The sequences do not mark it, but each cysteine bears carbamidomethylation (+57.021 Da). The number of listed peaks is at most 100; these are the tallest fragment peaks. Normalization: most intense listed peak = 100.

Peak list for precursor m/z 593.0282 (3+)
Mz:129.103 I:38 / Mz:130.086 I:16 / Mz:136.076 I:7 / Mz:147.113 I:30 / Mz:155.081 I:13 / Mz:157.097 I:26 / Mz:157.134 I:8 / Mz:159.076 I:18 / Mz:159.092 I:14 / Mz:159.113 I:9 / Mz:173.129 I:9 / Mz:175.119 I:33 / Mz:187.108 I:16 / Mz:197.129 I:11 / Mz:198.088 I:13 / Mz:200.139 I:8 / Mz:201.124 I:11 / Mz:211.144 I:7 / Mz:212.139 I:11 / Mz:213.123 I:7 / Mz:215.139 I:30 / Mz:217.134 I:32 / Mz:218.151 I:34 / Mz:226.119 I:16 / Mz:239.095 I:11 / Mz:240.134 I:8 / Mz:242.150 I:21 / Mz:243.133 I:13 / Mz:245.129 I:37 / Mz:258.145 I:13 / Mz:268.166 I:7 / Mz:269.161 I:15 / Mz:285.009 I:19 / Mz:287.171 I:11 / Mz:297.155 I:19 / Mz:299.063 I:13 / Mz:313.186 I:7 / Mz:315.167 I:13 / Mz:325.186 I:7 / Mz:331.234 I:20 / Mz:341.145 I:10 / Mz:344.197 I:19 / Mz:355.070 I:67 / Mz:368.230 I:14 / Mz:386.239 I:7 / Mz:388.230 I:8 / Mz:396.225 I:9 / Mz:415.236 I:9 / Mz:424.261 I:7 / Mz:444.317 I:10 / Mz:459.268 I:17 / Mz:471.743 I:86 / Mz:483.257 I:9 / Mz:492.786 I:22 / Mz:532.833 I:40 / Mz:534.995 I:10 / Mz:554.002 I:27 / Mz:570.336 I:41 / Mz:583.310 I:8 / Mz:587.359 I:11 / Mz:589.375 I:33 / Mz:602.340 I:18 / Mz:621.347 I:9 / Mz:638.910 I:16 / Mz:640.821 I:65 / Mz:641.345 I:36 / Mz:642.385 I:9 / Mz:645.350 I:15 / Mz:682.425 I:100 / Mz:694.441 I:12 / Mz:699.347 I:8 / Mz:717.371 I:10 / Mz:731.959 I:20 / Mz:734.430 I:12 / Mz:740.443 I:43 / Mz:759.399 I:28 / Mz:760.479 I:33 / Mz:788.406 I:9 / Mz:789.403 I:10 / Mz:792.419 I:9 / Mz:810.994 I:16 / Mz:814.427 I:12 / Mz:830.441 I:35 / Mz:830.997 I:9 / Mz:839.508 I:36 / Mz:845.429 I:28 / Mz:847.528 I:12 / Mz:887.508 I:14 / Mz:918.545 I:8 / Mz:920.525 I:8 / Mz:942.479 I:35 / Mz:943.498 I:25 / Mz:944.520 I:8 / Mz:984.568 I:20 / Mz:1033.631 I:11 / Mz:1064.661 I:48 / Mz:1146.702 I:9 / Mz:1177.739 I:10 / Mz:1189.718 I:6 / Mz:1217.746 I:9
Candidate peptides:
  VGTGVSVLPGRNPVLLAK, 99%
Modified residues: none | Molecular formula: C80H141N23O22 | Calculated monoisotopic mass: 1776.0622 Da | Mass error: +0.3 ppm | Bonds covered: 12 of 17 | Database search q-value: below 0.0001 | Protein: Luciferase-like domain-containing protein (FRAAL0761, Q0RSM8) | Residues: 61-78 | Protein's organism: Frankia alni | Precursor neutral mass: 1776.063 Da | Residues the ladder does not order: P9-V14
Interpreted peaks: a2+ at 129.103; y1-NH3+ at 130.086; y1+ at 147.113; b2+ at 157.097; y2-H2O+ at 200.139; y2-NH3+ at 201.124; y2+ at 218.151; b3-H2O+ at 240.134; b3+ at 258.145; internal LPG at 268.166; a4+ at 287.171; b4-H2O+ at 297.155; b4+ at 315.167; y3+ at 331.234; b5-H2O+ at 396.225; y4+ at 444.317; b6-H2O+ at 483.257; y10++ at 532.833; y11++ at 589.375; internal PGRNPV at 621.347; y12++ at 638.910; y13++ at 682.425; y14++ at 731.959; y16++ at 810.994; y17-NH3++ at 830.997; y17++ at 839.508; y10+ at 1064.661; y11+ at 1177.739

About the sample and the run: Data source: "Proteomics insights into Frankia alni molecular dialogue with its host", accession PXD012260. Source organism: Frankia alni ACN14a. The sample: strain: ACN14a. Protease used: trypsin. For these measurements the instrument was Q Exactive.